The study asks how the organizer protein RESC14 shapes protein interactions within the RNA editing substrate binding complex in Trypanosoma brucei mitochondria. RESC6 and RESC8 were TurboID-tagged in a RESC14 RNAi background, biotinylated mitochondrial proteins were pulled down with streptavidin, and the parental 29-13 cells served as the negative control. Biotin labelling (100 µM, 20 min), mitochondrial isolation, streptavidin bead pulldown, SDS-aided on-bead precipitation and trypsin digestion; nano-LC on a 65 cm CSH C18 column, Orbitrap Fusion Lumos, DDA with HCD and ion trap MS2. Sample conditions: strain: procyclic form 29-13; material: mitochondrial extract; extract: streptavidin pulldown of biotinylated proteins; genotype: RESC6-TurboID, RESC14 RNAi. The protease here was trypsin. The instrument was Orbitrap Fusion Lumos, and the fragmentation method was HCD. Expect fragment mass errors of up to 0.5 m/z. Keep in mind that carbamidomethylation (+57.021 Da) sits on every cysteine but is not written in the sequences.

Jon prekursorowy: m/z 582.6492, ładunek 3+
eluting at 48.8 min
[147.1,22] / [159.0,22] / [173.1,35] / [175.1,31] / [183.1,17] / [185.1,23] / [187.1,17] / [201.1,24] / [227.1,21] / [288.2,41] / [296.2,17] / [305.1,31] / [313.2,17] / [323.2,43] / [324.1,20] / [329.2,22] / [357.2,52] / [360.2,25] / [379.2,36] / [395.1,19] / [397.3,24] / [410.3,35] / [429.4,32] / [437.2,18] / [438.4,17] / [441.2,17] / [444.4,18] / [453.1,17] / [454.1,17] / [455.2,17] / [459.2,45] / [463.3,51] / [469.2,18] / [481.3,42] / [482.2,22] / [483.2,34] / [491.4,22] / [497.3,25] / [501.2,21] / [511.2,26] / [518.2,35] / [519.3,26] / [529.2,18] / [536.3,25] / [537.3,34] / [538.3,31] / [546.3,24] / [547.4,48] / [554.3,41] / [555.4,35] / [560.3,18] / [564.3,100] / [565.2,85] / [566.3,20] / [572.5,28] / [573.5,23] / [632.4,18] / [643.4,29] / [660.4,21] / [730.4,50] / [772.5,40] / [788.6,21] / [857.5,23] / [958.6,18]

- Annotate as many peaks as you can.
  {"175.1": "y1 +R", "360.2": "y3 +GQ", "459.2": "y4 +V", "572.5": "y5 +I", "643.4": "y6 +A", "772.5": "y7 +E", "958.6": "y9 +SV", "313.2": "b3 +RGV", "410.3": "b4 +P", "497.3": "b5 +S", "660.4": "b6 +Y", "788.6": "b7 +Q", "554.3": "y5-H2O", "296.2": "b3-NH3", "857.5": "b8-H2O", "429.4": "b8-H2O^2+", "632.4": "a6"}

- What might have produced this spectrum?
  RGVPSYQSVEAIVGQR (prob. 0.99)

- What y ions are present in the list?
  y1, y3, y4, y5, y6, y7 and y9.

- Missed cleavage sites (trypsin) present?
  1, located after R1.

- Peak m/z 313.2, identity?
  That's b3 at m/z 313.2, in other words the first 3 residues (RGV), charge 1+.

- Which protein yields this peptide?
  SET domain-containing protein (Tb04.1D20.170, Q57Y34), residues 233 to 248.